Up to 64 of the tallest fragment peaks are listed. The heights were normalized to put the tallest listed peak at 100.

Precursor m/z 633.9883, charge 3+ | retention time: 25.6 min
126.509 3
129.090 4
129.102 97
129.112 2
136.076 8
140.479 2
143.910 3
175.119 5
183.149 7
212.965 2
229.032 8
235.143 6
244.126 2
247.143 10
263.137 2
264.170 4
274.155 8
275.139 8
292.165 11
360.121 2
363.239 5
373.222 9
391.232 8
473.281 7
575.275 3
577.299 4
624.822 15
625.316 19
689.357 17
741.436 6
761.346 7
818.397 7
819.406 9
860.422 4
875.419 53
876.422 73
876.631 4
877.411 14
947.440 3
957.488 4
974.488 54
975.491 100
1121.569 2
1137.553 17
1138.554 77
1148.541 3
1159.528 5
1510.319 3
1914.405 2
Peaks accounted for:
877.411	y17-H2O²⁺
761.346	y7
741.436	b7
1159.528	y11
860.422	y8
575.275	y5
947.440	y9
Rank 1: KRAVASQPDSVDAAERAE
ID confidence: 90%
Competing matches: -
Theoretical neutral mass: 1898.9446 Da | Precursor error: -0.8 ppm | Share of listed intensity explained: 6% | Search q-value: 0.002 | Measured neutral mass: 1898.943 Da
Probable second peptide in the scan: KYVGESEANIR (2+, m/z 633.33): y1 175.119, b2 292.165, b3 391.232, y4 473.281, b5 577.299, y6 689.357, y7 818.397, y8 875.419, y9 974.488, y10 1137.553

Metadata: Origin (species): Homo sapiens. Sample conditions: material: frontal cortex; clinical group: Alzheimer's disease. The proteins were cleaved with Lys-N. MS2 spectra: HCD, acquired on Orbitrap Eclipse.